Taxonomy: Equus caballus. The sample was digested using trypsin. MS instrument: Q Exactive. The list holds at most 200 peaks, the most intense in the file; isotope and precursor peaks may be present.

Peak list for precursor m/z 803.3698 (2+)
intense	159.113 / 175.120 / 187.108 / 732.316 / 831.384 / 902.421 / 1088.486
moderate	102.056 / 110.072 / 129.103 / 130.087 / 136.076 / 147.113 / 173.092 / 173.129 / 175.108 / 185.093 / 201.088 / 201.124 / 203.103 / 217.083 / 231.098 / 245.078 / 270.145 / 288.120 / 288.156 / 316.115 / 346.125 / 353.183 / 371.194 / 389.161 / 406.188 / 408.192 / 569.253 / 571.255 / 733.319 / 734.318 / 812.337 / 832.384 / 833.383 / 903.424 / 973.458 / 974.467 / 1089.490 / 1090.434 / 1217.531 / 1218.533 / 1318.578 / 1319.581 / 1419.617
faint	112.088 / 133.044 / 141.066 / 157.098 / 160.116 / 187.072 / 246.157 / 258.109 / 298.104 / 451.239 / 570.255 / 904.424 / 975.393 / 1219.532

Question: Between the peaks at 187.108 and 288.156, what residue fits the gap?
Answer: The difference is 101.048, which corresponds to threonine (T), residue mass 101.048.

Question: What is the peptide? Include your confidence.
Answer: SVTTEDAAVYYC[Carbamidomethyl]AR
Est. probability: 0.99

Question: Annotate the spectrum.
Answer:
ion	m/z
imm E	102.06
imm R-NH3	112.09
imm C(cam)	133.04
imm Y	136.08
a2	159.11
a2 isotope	160.12
internal VT-CO	173.13
internal TT-CO	175.11
y1	175.12
internal TT-H2O	185.09
internal DA	187.07
b2	187.11
internal VT	201.12
internal TT	203.10
internal ED-CO	217.08
internal TE	231.10
internal ED	245.08
y2	246.16
internal DAA	258.11
b3-H2O	270.15
b3	288.16
internal EDA-H2O	298.10
internal EDA	316.12
internal TED	346.13
b4-H2O	371.19
y3-NH3	389.16
y3	406.19
y4	569.25
y4 isotope	570.26
y5	732.32
y5 isotope	733.32
y5 2nd isotope	734.32
y6	831.38
y6 isotope	832.38
y6 2nd isotope	833.38
y7	902.42
y7 isotope	903.42
y7 2nd isotope	904.42
y8	973.46
y8 isotope	974.47
y9	1088.49
y9 isotope	1089.49
y10	1217.53
y10 isotope	1218.53
y10 2nd isotope	1219.53
y11	1318.58
y11 isotope	1319.58
y12	1419.62

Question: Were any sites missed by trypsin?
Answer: Count: 0.

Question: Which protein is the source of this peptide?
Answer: Ig-like domain-containing protein (A0A5F5PHD0), residues 105 to 118 (other genes whose proteins hold it: 1).

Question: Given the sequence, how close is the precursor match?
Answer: Computed m/z 803.3643, giving +6.8 ppm error.

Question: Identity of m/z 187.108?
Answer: The peak at m/z 187.108 is b2: the first 2 residues (SV), charge 1+.